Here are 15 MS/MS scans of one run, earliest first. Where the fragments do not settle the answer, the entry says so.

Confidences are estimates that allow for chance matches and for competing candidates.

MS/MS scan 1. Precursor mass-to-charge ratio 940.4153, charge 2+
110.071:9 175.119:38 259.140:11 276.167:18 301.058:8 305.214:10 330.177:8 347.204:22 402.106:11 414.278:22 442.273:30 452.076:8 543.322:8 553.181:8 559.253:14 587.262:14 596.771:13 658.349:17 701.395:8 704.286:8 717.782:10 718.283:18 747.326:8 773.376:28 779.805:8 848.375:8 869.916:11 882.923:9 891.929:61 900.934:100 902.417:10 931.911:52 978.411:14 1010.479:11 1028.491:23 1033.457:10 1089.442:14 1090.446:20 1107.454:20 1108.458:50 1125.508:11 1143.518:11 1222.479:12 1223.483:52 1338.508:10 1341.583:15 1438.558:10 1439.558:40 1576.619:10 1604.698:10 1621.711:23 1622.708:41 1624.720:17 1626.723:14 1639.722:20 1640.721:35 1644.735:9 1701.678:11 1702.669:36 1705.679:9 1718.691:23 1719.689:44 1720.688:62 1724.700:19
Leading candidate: (tmtpro)-HTDDEMTGY(ph)VATR
Confidence: confident
PTMs: a TMTpro tag on the N-terminus and phosphorylation on Y9
Chemical formula: C69[13C]7H120N19[15N]2O30PS
Intensity explained: 26%
Precursor neutral mass: 1878.816 Da
Peak labels:
mz,ion
110.071,imm H
175.119,y1
259.140,y2-NH3
276.167,y2
305.214,whole tag
330.177,y3-NH3
347.204,y3
402.106,internal TGY(ph)
414.278,a1
442.273,b1
543.322,b2
587.262,b8-H2O++
658.349,b3
717.782,b9++
773.376,b4
902.417,b5
978.411,y8
1033.457,b6
1089.442,y9-H2O
1107.454,y9
1222.479,y10
1438.558,y12

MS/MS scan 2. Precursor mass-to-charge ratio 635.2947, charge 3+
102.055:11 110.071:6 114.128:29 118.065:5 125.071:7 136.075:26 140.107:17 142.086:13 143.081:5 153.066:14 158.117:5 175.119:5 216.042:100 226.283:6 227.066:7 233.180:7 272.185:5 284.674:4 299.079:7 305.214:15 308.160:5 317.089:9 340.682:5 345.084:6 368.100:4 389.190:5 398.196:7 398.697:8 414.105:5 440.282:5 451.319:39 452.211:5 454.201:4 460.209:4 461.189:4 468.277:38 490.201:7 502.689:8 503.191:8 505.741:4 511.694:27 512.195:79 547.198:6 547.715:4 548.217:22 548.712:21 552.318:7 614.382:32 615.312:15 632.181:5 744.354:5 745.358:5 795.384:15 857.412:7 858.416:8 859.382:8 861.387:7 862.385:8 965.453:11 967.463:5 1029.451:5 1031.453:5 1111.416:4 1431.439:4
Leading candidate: (tmtpro)-YM(ox)EDSTY(ph)YK(tmtpro)
Confidence: fairly confident
PTMs: a TMTpro tag on the N-terminus, oxidation on M2, phosphorylation on Y7 and a TMTpro tag on K9
Chemical formula: C70[13C]14H125N12[15N]4O29PS
Intensity explained: 41%
Precursor neutral mass: 1902.862 Da
Peak labels:
mz,ion
102.055,imm E
136.075,imm Y
216.042,imm Y(ph)
305.214,whole tag
440.282,a1
451.319,y1
468.277,b1
614.382,y2
615.312,b2
744.354,b3
795.384,b4-CH4SO
857.412,y3
859.382,b4
1029.451,b6-H2O

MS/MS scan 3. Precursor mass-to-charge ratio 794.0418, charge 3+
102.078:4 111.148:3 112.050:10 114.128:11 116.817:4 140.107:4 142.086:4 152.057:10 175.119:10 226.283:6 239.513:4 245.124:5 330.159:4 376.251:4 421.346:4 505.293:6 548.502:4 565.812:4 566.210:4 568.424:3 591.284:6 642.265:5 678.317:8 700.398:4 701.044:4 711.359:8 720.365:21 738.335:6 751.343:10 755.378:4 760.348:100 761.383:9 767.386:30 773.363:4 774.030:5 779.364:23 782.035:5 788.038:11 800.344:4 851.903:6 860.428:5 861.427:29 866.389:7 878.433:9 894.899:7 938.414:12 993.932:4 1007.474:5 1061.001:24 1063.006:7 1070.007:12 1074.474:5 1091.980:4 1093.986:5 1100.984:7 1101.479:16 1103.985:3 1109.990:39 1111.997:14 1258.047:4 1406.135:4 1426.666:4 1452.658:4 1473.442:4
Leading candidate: (tmtpro)-AESGPDLRY(ph)EVTSGGGGTSR
Confidence: confident
PTMs: a TMTpro tag on the N-terminus and phosphorylation on Y9
Chemical formula: C89[13C]7H156N27[15N]2O39P
Intensity explained: 46%
Precursor neutral mass: 2379.104 Da
Peak labels:
mz,ion
175.119,y1
245.124,y2-NH3
376.251,b1
505.293,b2
565.812,b8++
591.284,y7
642.265,internal LRY(ph)E
678.317,y8
751.343,y14-H2O++
760.348,y14++
761.383,p-H3PO4+++
779.364,y9
788.038,p-H2O+++
851.903,b12++
860.428,y10-H2O
861.427,b6
866.389,y16++
878.433,y10
894.899,y17++
938.414,y18++
993.932,y19-H2O++
1007.474,y11

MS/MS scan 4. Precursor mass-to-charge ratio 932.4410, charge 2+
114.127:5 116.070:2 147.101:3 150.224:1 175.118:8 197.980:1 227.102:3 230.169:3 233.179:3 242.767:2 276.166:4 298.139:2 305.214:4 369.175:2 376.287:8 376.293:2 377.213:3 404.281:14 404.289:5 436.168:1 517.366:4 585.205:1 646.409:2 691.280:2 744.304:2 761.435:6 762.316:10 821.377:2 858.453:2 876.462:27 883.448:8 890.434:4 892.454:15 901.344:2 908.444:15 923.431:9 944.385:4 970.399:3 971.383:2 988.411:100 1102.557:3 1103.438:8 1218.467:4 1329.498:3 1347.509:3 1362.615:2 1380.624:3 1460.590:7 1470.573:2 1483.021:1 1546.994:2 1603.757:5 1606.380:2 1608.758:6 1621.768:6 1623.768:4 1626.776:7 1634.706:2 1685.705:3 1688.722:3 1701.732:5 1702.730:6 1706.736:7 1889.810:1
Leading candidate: (tmtpro)-VLEDDPEAAY(ph)TTR
Confidence: confident
PTMs: a TMTpro tag on the N-terminus and phosphorylation on Y10
Chemical formula: C71[13C]7H124N17[15N]2O31P
Intensity explained: 65%
Precursor neutral mass: 1862.867 Da
Peak labels:
mz,ion
175.118,y1
227.102,internal PE
276.166,y2
298.139,internal PEA
305.214,whole tag
369.175,internal PEAA
376.287,a1
377.213,y3
404.281,b1
517.366,b2
646.409,b3
691.280,y5
744.304,y6-H2O
761.435,b4
762.316,y6
858.453,b5-H2O
876.462,b5
883.448,p-H3PO4++
923.431,p-H2O++
970.399,y8-H2O
971.383,y8-NH3
988.411,y8
1102.557,b7
1103.438,y9
1218.467,y10
1329.498,y11-H2O
1347.509,y11
1460.590,y12

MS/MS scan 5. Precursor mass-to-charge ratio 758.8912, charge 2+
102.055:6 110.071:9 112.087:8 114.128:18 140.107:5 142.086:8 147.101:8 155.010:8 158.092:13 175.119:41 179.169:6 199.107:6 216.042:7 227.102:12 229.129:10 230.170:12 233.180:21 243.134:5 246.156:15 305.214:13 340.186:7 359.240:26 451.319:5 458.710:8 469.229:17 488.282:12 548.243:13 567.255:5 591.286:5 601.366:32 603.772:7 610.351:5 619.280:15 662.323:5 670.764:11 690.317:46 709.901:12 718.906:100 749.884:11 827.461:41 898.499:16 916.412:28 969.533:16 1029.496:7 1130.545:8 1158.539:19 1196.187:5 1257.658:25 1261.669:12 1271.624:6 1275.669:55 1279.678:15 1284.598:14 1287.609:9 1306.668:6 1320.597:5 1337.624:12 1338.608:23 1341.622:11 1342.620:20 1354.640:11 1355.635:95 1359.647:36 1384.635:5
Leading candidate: (tmtpro)-Y(ph)AAPELEIAR
Confidence: confident
PTMs: a TMTpro tag on the N-terminus and phosphorylation on Y1
Chemical formula: C59[13C]7H107N14[15N]2O22P
Intensity explained: 42%
Precursor neutral mass: 1515.768 Da
Peak labels:
mz,ion
102.055,imm E
112.087,imm R-NH3
158.092,y1-NH3
175.119,y1
216.042,imm Y(ph)
229.129,y2-NH3
246.156,y2
305.214,whole tag
340.186,internal PEL
359.240,y3
469.229,internal PELE
488.282,y4
548.243,b1
591.286,a2
601.366,y5
619.280,b2
662.323,a3
690.317,b3
709.901,p-H3PO4++
749.884,p-H2O++
827.461,y7
898.499,y8
916.412,b5
969.533,y9
1029.496,b6
1130.545,a7
1158.539,b7
1271.624,b8

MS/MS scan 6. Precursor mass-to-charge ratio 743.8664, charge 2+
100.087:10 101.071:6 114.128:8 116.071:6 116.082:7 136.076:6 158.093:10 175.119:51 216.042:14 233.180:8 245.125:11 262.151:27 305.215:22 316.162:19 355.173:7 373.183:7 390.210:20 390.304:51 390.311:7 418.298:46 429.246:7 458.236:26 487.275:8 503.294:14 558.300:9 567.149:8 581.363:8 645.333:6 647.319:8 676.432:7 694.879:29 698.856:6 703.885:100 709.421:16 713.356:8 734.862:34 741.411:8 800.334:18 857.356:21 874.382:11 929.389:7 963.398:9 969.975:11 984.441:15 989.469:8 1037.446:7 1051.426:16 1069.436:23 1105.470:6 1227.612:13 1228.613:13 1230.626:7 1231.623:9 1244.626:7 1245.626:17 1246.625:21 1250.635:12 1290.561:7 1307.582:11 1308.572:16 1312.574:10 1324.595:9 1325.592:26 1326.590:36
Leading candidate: (tmtpro)-LS(ph)RLQY(ph)SR
Confidence: doubtful
Other possibilities: (tmtpro)-IPES(ph)SNVGGSR (doubtful)
More than one sequence is compatible with the scan.
Precursor neutral mass: 1485.718 Da
Peak labels for the first candidate:
mz,ion
101.071,imm Q
136.076,imm Y
158.093,y1-NH3
175.119,y1
216.042,imm Y(ph)
245.125,y2-NH3
262.151,y2
305.215,whole tag
390.304,a1
418.298,b1
694.879,p-H3PO4++
734.862,p-H2O++

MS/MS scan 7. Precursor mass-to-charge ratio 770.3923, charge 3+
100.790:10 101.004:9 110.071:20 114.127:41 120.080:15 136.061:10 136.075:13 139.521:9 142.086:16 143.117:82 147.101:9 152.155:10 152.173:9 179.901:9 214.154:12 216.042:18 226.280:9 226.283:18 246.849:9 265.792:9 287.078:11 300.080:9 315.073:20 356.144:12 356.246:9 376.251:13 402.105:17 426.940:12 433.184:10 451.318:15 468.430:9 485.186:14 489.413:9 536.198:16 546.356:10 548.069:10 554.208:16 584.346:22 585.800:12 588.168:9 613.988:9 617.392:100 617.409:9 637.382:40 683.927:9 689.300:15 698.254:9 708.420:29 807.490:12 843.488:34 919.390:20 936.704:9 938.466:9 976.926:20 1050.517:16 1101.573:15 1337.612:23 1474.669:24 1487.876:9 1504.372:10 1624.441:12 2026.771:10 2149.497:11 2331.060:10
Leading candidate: (tmtpro)-LGAAPEEESAY(ph)VAGEK(tmtpro)
Confidence: fairly confident
PTMs: a TMTpro tag on the N-terminus, phosphorylation on Y11 and a TMTpro tag on K16
Chemical formula: C86[13C]14H160N19[15N]4O36P
Intensity explained: 33%
Precursor neutral mass: 2308.155 Da
Peak labels:
mz,ion
136.075,imm Y
216.042,imm Y(ph)
356.144,internal PEE
402.105,internal SAY(ph)
451.318,y1
485.186,internal PEEE
546.356,b3
617.392,b4
637.382,y3
708.420,y4
807.490,y5
843.488,b6
1050.517,y6
1101.573,b8

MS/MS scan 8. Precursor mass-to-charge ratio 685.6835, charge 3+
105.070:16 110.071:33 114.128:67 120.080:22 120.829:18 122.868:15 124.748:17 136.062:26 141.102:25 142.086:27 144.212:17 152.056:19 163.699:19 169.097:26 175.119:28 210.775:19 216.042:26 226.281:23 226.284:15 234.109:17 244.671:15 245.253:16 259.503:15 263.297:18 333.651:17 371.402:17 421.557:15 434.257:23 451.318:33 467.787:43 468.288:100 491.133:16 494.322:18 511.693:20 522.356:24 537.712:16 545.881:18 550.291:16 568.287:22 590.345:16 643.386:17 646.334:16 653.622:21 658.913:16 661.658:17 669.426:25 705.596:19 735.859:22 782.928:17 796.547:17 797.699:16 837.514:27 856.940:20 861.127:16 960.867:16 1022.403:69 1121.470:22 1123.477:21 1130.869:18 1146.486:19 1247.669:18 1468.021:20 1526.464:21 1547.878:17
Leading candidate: (tmtpro)-EETY(ph)DVPPAFAK(tmtpro)
Confidence: confident
PTMs: a TMTpro tag on the N-terminus, phosphorylation on Y4 and a TMTpro tag on K12
Chemical formula: C79[13C]14H142N15[15N]4O30P
Intensity explained: 23%
Precursor neutral mass: 2054.029 Da
Peak labels:
mz,ion
120.080,imm F
216.042,imm Y(ph)
434.257,b1
451.318,y1
467.787,y6++
522.356,y2
646.334,b3-H2O
669.426,y3
837.514,y5
1022.403,b5
1121.470,b6

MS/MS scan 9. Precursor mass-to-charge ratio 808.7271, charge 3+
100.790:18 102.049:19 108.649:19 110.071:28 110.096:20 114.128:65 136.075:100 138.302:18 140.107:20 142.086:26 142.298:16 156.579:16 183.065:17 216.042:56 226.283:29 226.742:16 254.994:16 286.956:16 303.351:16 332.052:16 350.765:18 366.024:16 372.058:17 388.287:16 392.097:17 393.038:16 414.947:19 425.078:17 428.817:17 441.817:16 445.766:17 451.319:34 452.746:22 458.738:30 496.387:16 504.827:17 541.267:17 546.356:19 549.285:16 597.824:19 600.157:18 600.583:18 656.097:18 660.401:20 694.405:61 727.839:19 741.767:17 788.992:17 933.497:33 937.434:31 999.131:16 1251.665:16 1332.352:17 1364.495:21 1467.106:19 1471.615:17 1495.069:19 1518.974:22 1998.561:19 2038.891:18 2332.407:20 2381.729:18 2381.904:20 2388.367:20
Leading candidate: (tmtpro)-IQNTGDYYDLY(ph)GGEK(tmtpro)
Confidence: fairly confident
PTMs: a TMTpro tag on the N-terminus, phosphorylation on Y11 and a TMTpro tag on K15
Chemical formula: C93[13C]14H161N20[15N]4O37P
Intensity explained: 25%
Precursor neutral mass: 2423.159 Da
Peak labels:
mz,ion
136.075,imm Y
216.042,imm Y(ph)
451.319,y1
546.356,b2
660.401,b3
694.405,y4
933.497,b6
937.434,y5

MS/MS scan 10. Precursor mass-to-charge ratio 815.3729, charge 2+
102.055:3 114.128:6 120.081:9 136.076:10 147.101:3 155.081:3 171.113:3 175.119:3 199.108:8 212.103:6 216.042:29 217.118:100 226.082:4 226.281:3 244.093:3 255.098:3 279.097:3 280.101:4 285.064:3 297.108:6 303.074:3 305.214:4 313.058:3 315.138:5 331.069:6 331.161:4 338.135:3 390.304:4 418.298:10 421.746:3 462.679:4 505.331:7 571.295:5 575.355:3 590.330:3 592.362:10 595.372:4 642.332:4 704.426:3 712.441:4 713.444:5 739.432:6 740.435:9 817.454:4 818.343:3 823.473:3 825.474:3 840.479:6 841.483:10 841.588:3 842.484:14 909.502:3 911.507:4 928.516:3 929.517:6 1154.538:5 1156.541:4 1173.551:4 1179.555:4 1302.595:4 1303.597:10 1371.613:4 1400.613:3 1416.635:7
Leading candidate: (tmtpro)-LSSFTSY(ph)ENPT
Confidence: fairly confident
Other possibilities: (tmtpro)-LSSFTS(ph)YENPT (doubtful)
Same sequence; the site is what is uncertain.
PTMs: a TMTpro tag on the N-terminus and phosphorylation on Y7
Chemical formula: C63[13C]7H106N13[15N]2O27P
Intensity explained: 55%
Precursor neutral mass: 1628.731 Da
Peak labels for the first candidate:
mz,ion
102.055,y1-H2O
120.081,imm F
136.076,imm Y
199.108,y2-H2O
212.103,internal NP
216.042,imm Y(ph)
217.118,y2
226.082,internal EN-H2O
244.093,internal EN
303.074,internal SY(ph)-CO
305.214,whole tag
313.058,internal SY(ph)-H2O
331.069,internal SY(ph)
331.161,y3
390.304,a1
418.298,b1
505.331,b2
592.362,b3
739.432,b4
840.479,b5
909.502,b6-H2O

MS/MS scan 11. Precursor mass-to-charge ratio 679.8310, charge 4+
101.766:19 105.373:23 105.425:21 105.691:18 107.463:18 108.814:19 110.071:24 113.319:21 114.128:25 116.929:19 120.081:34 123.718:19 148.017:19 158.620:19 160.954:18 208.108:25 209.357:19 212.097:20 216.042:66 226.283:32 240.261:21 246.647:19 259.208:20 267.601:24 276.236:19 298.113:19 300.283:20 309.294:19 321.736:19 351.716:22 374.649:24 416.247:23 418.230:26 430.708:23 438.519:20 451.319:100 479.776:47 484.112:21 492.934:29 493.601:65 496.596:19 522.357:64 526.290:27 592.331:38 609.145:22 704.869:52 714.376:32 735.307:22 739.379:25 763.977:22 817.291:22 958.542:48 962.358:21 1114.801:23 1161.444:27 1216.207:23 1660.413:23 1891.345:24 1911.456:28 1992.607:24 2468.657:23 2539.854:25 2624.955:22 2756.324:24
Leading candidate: (tmtpro)-FIHQQPQSSS(ph)PVY(ph)GSSAK(tmtpro)
Confidence: doubtful
Other possibilities: (tmtpro)-FIHQQPQSSSPVY(ph)GS(ph)SAK(tmtpro) (doubtful); (tmtpro)-FIHQQPQSSSPVY(ph)GSS(ph)AK(tmtpro) (doubtful); (tmtpro)-FIHQQPQSS(ph)SPVY(ph)GSSAK(tmtpro) (doubtful)
Same sequence; the site is what is uncertain.
Precursor neutral mass: 2715.295 Da
Peak labels for the first candidate:
mz,ion
110.071,imm H
120.081,imm F
216.042,imm Y(ph)
351.716,b3++
451.319,y1
479.776,b5++
522.357,y2
592.331,b7++
958.542,b5

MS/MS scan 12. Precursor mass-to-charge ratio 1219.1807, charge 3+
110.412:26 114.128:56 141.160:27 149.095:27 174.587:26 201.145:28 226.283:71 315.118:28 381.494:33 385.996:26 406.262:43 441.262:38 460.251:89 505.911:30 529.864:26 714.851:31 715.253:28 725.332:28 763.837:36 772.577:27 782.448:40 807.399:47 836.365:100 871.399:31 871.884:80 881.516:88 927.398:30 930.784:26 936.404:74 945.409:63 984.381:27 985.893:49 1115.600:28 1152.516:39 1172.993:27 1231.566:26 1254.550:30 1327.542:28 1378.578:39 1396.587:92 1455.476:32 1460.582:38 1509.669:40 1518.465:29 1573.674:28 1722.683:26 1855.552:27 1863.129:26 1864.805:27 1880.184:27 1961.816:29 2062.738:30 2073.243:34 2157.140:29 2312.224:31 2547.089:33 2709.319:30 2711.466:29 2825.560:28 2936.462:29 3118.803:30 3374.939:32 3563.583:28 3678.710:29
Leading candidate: (tmtpro)-THAVS(ph)VSETDDY(ph)AEIIDEEDTYTM(ox)PSTR
Confidence: leaning
Other possibilities: (tmtpro)-THAVSVSET(ph)DDY(ph)AEIIDEEDTYTM(ox)PSTR (doubtful)
Same sequence; the site is what is uncertain.
Precursor neutral mass: 3654.520 Da
Peak labels for the first candidate:
mz,ion
406.262,b1
441.262,b6-H3PO4++
460.251,y4
714.851,b11-H3PO4++
763.837,b11++
782.448,b5-H3PO4
807.399,y7-CH4SO
836.365,b12-H3PO4++
871.399,y7
871.884,b13-H3PO4++
881.516,b6-H3PO4
936.404,b14-H3PO4++
1152.516,y10-CH4SO
1327.542,y11-H2O
1396.587,y12-CH4SO
1460.582,y12
1509.669,y13-CH4SO
1573.674,y13

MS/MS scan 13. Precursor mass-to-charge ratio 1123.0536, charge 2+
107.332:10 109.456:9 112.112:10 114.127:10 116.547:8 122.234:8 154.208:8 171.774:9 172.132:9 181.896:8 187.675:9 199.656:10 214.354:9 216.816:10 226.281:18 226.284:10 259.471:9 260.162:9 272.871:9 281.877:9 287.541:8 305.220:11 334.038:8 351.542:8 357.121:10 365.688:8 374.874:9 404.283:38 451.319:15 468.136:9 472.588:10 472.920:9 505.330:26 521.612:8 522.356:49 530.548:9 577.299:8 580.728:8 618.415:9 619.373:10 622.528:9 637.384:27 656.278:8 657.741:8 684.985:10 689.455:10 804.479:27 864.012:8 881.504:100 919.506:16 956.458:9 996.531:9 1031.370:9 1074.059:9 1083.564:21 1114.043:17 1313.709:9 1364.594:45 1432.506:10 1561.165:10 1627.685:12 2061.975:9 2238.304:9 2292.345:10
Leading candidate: (tmtpro)-VTIADDY(ph)SDPFDAK(tmtpro)
Confidence: confident
PTMs: a TMTpro tag on the N-terminus, phosphorylation on Y7 and a TMTpro tag on K14
Chemical formula: C85[13C]14H152N17[15N]4O35P
Intensity explained: 50%
Precursor neutral mass: 2244.093 Da
Peak labels:
mz,ion
404.283,b1
451.319,y1
505.330,b2
522.356,y2
618.415,b3
619.373,y3-H2O
637.384,y3
689.455,b4
804.479,b5
881.504,y5
919.506,b6
996.531,y6
1074.059,p-H3PO4++
1083.564,y7
1114.043,p-H2O++
1364.594,b9
1627.685,y11

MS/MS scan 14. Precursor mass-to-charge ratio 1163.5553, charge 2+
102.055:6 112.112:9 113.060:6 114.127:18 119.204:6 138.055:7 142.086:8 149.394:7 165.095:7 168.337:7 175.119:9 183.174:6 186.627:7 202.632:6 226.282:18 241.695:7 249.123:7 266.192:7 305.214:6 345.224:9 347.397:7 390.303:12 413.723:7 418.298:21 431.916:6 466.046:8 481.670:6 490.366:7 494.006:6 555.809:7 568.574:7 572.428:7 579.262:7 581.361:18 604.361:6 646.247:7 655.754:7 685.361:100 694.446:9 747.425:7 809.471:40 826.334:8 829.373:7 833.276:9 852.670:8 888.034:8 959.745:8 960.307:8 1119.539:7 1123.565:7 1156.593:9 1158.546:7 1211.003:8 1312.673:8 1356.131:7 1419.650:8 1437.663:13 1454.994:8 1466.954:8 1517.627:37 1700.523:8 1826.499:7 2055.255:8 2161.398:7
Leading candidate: (tmtpro)-IYIDPFTY(ph)EDPNEAVR
Confidence: tentative
Other possibilities: (tmtpro)-IYIDPFT(ph)YEDPNEAVR (doubtful)
Same sequence; the site is what is uncertain.
Precursor neutral mass: 2325.096 Da
Peak labels for the first candidate:
mz,ion
102.055,imm E
175.119,y1
305.214,whole tag
345.224,y3
390.303,a1
418.298,b1
581.361,b2
685.361,y6
694.446,b3
809.471,b4
833.276,internal PFTY(ph)ED
1517.627,y12

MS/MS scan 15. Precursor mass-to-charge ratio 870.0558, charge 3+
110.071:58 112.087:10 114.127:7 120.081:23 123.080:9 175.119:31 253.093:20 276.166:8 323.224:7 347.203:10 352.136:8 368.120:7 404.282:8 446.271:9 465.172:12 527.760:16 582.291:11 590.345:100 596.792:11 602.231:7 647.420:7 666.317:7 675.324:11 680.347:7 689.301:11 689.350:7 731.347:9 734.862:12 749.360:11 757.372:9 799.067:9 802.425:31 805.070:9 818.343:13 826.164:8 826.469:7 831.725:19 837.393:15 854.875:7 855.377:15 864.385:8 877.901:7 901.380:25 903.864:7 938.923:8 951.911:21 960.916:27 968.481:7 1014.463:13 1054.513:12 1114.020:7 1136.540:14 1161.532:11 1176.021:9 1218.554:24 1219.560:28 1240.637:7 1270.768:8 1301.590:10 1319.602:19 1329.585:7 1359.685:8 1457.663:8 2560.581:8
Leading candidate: (tmtpro)-VADPDHDHTGFLT(ph)EY(ph)VATR
Confidence: confident
PTMs: a TMTpro tag on the N-terminus, phosphorylation on T13 and phosphorylation on Y15
Chemical formula: C102[13C]7H165N27[15N]2O41P2
Intensity explained: 65%
Precursor neutral mass: 2607.146 Da
Peak labels:
mz,ion
110.071,imm H
112.087,imm R-NH3
120.081,imm F
175.119,y1
253.093,internal DH
276.166,y2
347.203,y3
368.120,internal DHD
404.282,b1
446.271,y4
465.172,internal DPDH
527.760,b7++
590.345,b3
602.231,internal PDHDH
666.317,b10-H2O++
675.324,b10++
689.301,y5
802.425,b5
818.343,y6
837.393,p-H3PO4+++
854.875,y14-H3PO4++
901.380,y7-H3PO4
903.864,y14++
960.916,y16-H3PO4++
1014.463,y8-H3PO4
1054.513,b7
1161.532,y9-H3PO4
1218.554,y10-H3PO4
1219.560,y10-H3PO4 13C
1319.602,y11-H3PO4

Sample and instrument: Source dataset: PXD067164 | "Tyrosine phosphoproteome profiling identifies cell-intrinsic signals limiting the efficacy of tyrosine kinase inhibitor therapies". The material is from Homo sapiens. Tyrosine phosphoproteome profiling of tyrosine kinase-driven non-small cell lung cancer cell lines that are tolerant or sensitive to genotype-matched kinase inhibitors (MET, ALK, EGFR), comparing basal and inhibitor-treated phosphotyrosine signaling. Each run is one TMTpro multiplex combining several cell lines and treatment conditions for one driver kinase. Sample details: material: cultured cancer cells; medium: RPMI-1640 with 10% FBS; extract: phosphotyrosine peptide immunoprecipitation then Fe-NTA enrichment. The peptides result from digestion with trypsin. MS/MS on Orbitrap Exploris 480, fragmentation by HCD.